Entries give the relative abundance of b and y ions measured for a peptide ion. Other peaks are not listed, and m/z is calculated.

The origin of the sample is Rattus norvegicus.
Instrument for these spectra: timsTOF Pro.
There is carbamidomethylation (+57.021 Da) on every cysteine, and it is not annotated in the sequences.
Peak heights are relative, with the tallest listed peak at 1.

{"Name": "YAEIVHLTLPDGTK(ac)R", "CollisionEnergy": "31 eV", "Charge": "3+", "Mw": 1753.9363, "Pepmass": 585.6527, "peaks": [[358.190, 1.000, "y6(2+)"], [639.862, 0.698, "y11(2+)"], [796.444, 0.591, "y14(2+)"], [414.732, 0.584, "y7(2+)"], [590.328, 0.577, "y10(2+)"], [618.321, 0.557, "y5"], [760.925, 0.537, "y13(2+)"], [929.505, 0.490, "y8"], [715.373, 0.477, "y6"], [503.294, 0.456, "y4"], [464.250, 0.443, "b8(2+)"], [477.234, 0.436, "b4"], [696.404, 0.429, "y12(2+)"], [826.446, 0.376, "b7"], [828.457, 0.349, "y7"], [1042.589, 0.302, "y9"], [1040.578, 0.275, "b9"], [927.493, 0.242, "b8"], [713.362, 0.141, "b6"]]}

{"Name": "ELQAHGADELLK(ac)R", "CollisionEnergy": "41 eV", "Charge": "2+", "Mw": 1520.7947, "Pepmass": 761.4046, "peaks": [[943.521, 1.000, "y8"], [1080.580, 0.545, "y9"], [636.310, 0.533, "b6"], [579.289, 0.492, "b5"], [822.374, 0.492, "b8"], [815.462, 0.356, "y6"], [700.435, 0.353, "y5"], [371.193, 0.332, "b3"], [442.230, 0.320, "b4"], [1279.675, 0.299, "y11"], [707.347, 0.291, "b7"], [345.224, 0.279, "y2"], [571.393, 0.250, "y4"], [951.417, 0.180, "b9"], [886.499, 0.156, "y7"], [1177.585, 0.086, "b11"], [1151.617, 0.045, "y10"], [1347.690, 0.045, "b12"], [1064.501, 0.037, "b10"]]}

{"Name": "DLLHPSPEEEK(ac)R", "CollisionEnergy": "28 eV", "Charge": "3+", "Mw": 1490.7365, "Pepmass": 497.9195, "peaks": [[603.310, 1.000, "y4"], [663.346, 0.869, "b6"], [889.441, 0.508, "b8"], [332.177, 0.409, "b6(2+)"], [732.352, 0.405, "y5"], [916.437, 0.345, "y7"], [345.224, 0.329, "y2"], [415.206, 0.329, "y6(2+)"], [576.314, 0.322, "b5"], [474.267, 0.290, "y3"], [1013.490, 0.286, "y8"], [632.320, 0.278, "y10(2+)"], [507.249, 0.274, "y8(2+)"], [479.261, 0.234, "b4"], [575.778, 0.234, "y9(2+)"], [829.405, 0.226, "y6"], [380.703, 0.222, "b7(2+)"], [229.118, 0.182, "b2"], [1018.484, 0.159, "b9"], [1147.527, 0.159, "b10"]]}

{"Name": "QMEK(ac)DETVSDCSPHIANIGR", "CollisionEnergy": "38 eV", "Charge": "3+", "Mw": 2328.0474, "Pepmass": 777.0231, "peaks": [[663.815, 1.000, "y12(2+)"], [713.349, 0.698, "y13(2+)"], [885.907, 0.619, "y16(2+)"], [530.305, 0.567, "y5"], [390.727, 0.540, "y7(2+)"], [763.873, 0.512, "y14(2+)"], [459.267, 0.470, "y4"], [562.785, 0.465, "y10(2+)"], [620.299, 0.437, "y11(2+)"], [439.254, 0.433, "y8(2+)"], [482.770, 0.428, "y9(2+)"], [828.394, 0.386, "y15(2+)"], [877.500, 0.372, "y8"], [1035.481, 0.367, "y18(2+)"], [1101.002, 0.316, "y19(2+)"], [1326.622, 0.288, "y12"], [389.149, 0.270, "b3"], [559.254, 0.265, "b4"], [1239.590, 0.251, "y11"], [964.532, 0.242, "y9"], [260.106, 0.237, "b2"], [970.960, 0.237, "y17(2+)"], [904.372, 0.223, "b7"], [1205.499, 0.219, "b10"], [1124.563, 0.214, "y10"], [1425.690, 0.195, "y13"], [1003.440, 0.186, "b8"], [674.281, 0.181, "b5"], [780.448, 0.181, "y7"], [643.389, 0.163, "y6"], [803.324, 0.163, "b6"], [1090.472, 0.126, "b9"], [935.901, 0.042, "b16(2+)"]]}

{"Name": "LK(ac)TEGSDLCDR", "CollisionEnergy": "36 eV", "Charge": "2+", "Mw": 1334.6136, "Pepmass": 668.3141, "peaks": [[1052.431, 1.000, "y9"], [951.384, 0.481, "y8"], [284.197, 0.412, "b2"], [822.341, 0.411, "y7"], [563.261, 0.308, "y4"], [385.245, 0.207, "b3"], [678.288, 0.189, "y5"], [765.320, 0.166, "y6"], [450.177, 0.120, "y3"], [514.287, 0.075, "b4"], [571.309, 0.064, "b5"], [1222.537, 0.052, "y10"], [886.452, 0.047, "b8"], [773.368, 0.042, "b7"], [290.146, 0.036, "y2"], [1046.482, 0.036, "b9"], [658.341, 0.009, "b6"]]}